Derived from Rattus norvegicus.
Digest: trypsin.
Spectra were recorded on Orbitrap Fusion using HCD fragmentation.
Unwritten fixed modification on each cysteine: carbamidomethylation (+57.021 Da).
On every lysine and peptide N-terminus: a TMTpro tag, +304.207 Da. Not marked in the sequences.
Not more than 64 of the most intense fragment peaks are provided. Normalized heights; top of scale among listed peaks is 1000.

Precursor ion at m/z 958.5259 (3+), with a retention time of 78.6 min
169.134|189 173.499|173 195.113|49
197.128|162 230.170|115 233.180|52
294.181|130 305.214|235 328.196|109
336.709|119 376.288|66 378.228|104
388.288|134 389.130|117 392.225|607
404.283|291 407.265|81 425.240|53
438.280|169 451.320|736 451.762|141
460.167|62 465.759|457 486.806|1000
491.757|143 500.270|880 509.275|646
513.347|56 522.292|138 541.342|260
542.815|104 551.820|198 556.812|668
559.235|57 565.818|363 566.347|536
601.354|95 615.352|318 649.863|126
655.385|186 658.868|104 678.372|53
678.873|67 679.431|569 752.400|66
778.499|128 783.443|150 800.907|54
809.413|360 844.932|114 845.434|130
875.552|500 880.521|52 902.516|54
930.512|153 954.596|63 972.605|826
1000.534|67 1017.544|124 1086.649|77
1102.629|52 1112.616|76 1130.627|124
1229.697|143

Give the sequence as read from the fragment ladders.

Precursor (3+) at m/z 958.5259: neutral mass 2872.556 Da.

From a start of water plus a proton (19.018), the y ions read from the C-terminal end:
y1 451.320: +432.302 = K(+304.21)
y2 566.347: +115.027 = D
y3 679.431: +113.084 = L/I
y4 778.499: +99.068 = V
y5 875.552: +97.053 = P
y6 972.605: +97.053 = P
y7 1086.649: +114.044 = N
Intact peptide (MH+) less the final y ion: 1786.91 = unidentified residues

The b ions, taken from the N-terminus, build up from a proton (1.007):
b1 404.283: +403.276 = V with the terminal +304.21
b2 541.342: +137.059 = H
b3 655.385: +114.043 = N
b4 783.443: +128.058 = Q
b5 930.512: +147.069 = F
b6 1017.544: +87.032 = S
b7 1130.627: +113.083 = L/I
b8 1229.697: +99.070 = V

Between the cleavages of b 1229.697 and y 1086.649, by the precursor mass: 558.22 = unidentified residues

Sequence with mass gaps: VHNQFSLV(558.22 Da)NPPVLDK. Mass does not tell L from I, so L stands for either.

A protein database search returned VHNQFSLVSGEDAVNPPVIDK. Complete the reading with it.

Gap 558.22 -> SGEDAV (558.229)
Total: 2872.558 Da calculated, 2872.556 Da from the precursor.

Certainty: 99%
Peak annotations:
  451.320 y(1)
  566.347 y(2)
  679.431 y(3)
  778.499 y(4)
  875.552 y(5)
  438.280 y(5) 2+
  972.605 y(6)
  486.806 y(6) 2+
  1086.649 y(7)
  404.283 b(1)
  541.342 b(2)
  655.385 b(3)
  328.196 b(3) 2+
  783.443 b(4)
  392.225 b(4) 2+
  930.512 b(5)
  465.759 b(5) 2+
  1017.544 b(6)
  509.275 b(6) 2+
  1130.627 b(7)
  565.818 b(7) 2+
  1229.697 b(8)
  615.352 b(8) 2+
  658.868 b(9) 2+
  809.413 b(12) 2+
  844.932 b(13) 2+
  954.596 y(6)-H2O
  500.270 b(6)-H2O 2+
  1112.616 b(7)-H2O
  556.812 b(7)-H2O 2+
  649.863 b(9)-H2O 2+
  678.372 b(10)-H2O 2+
  800.907 b(12)-NH3 2+
  376.288 a(1)
  513.347 a(2)
  902.516 a(5)
  1102.629 a(7)
  169.134 int PV-CO
  195.113 int PP
  197.128 int PV
  294.181 int PPV
  389.130 int SGED
  407.265 int PPVI
  425.240 int PVID
  522.292 int PPVID
  305.214 tag ion
  678.873 b(10)-H2O 2+ isotope
  845.434 b(13) 2+ isotope